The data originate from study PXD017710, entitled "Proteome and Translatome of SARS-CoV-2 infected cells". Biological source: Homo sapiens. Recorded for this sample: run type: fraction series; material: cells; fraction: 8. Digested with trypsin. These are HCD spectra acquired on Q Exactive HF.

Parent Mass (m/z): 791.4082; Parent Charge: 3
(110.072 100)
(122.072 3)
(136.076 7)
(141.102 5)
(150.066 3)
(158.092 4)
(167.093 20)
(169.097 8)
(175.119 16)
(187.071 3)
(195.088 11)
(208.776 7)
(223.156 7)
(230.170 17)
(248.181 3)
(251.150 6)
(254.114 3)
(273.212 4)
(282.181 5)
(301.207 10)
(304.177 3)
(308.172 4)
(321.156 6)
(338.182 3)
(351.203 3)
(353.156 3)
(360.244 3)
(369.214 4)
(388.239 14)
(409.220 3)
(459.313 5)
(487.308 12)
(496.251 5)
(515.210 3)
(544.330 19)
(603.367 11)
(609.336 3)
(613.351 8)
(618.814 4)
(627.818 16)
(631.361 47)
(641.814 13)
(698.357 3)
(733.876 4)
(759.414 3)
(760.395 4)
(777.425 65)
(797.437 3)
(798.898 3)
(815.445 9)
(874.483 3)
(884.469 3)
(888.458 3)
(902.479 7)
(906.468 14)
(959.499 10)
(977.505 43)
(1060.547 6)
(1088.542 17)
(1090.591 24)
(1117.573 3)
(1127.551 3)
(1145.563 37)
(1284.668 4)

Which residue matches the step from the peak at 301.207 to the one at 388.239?
Gap: 87.032 | Match: serine (S) | Residue mass: 87.032

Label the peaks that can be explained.
175.119 y1+, 338.182 y2+, 409.220 y3+, 496.251 y4+, 609.336 y5+, 777.425 y7+, 906.468 y8+, 977.505 y9+, 1090.591 y10+, 1284.668 y12+, 301.207 b1+, 388.239 b2+, 487.308 b3+, 544.330 b4+, 631.361 b5+, 815.445 b7+, 902.479 b8+, 959.499 b9+, 1088.542 b10+, 1145.563 b11+, 641.814 b12++, 698.357 b13++, 733.876 b14++, 158.092 y1-NH3+, 321.156 y2-NH3+, 759.414 y7-H2O+, 760.395 y7-NH3+, 888.458 y8-H2O+, 613.351 b5-H2O+, 797.437 b7-H2O+, 884.469 b8-H2O+, 1127.551 b11-H2O+, 273.212 a1+, 360.244 a2+, 459.313 a3+, 603.367 a5+, 874.483 a8+, 1060.547 a10+, 1117.573 a11+, 141.102 int(PA-CO), 167.093 int(GH-CO), 169.097 int(PA), 187.071 int(GE), 195.088 int(GH), 223.156 int(HL-CO), 251.150 int(HL), 282.181 int(PAL), 308.172 int(GHL), 369.214 int(PALS), 515.210 int(PSSGEG), 110.072 Imm-H, 136.076 Imm-Y, 230.170 tag ion

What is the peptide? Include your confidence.
1. [TMT6plex]-ASVGSPSSGEGHLAEPALSAYR 0.99

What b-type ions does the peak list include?
b1, b2, b3, b4, b5, b7, b8, b9, b10, b11, b12, b13 and b14.